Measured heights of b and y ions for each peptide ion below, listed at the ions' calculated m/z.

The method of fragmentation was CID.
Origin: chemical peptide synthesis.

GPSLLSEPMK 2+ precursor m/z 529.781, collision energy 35
147.113 1 y1
155.081 18 b2
278.153 15 y2
352.686 8 y6++
355.198 101 b4
375.206 285 y3
409.228 8 y7++
452.744 30 y8++
468.282 267 b5
504.249 257 y4
555.314 98 b6
591.281 999 y5
684.356 116 b7
704.365 847 y6
781.409 10 b8
817.449 201 y7
904.481 226 y8
912.450 93 b9
1001.534 1 y9

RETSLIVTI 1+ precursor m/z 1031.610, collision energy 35
286.151 6 b2
332.218 3 y3
387.199 80 b3
445.302 8 y4
474.231 134 b4
558.386 8 y5
587.315 264 b5
645.418 5 y6
700.399 510 b6
746.466 12 y7
799.467 680 b7
875.508 28 y8
900.515 999 b8

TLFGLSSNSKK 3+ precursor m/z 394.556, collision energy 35
147.113 2 y1
181.624 1 y3++
215.139 101 b2
238.645 1 y4++
275.208 1 y2
282.161 2 y5++
325.677 5 y6++
362.207 8 b3
362.240 8 y3
382.219 11 y7++
410.730 54 y8++
419.229 1 b4
476.283 4 y4
484.264 999 y9++
518.277 1 b10++
532.313 1 b5
540.806 22 y10++
563.315 3 y5
619.345 1 b6
650.347 6 y6
706.377 1 b7
763.431 1 y7
820.420 1 b8
820.452 1 y8
907.452 1 b9

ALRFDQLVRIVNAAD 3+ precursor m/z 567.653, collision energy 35
171.118 1 b3++
185.128 1 b2
205.082 17 y2
276.119 12 y3
302.166 1 b5++
341.230 4 b3
366.195 2 b6++
390.162 42 y4
422.737 5 b7++
429.246 2 y8++
472.272 10 b8++
488.298 5 b4
489.230 8 y5
550.322 33 b9++
602.314 5 y6
603.325 4 b5
606.864 23 b10++
607.330 23 y11++
656.398 275 b11++
680.865 1 y12++
713.420 110 b12++
731.383 2 b6
748.938 416 b13++
758.416 7 y7
784.457 999 b14++
815.457 1 y14++
844.468 1 b7
857.484 3 y8
943.536 1 b8
970.568 1 y9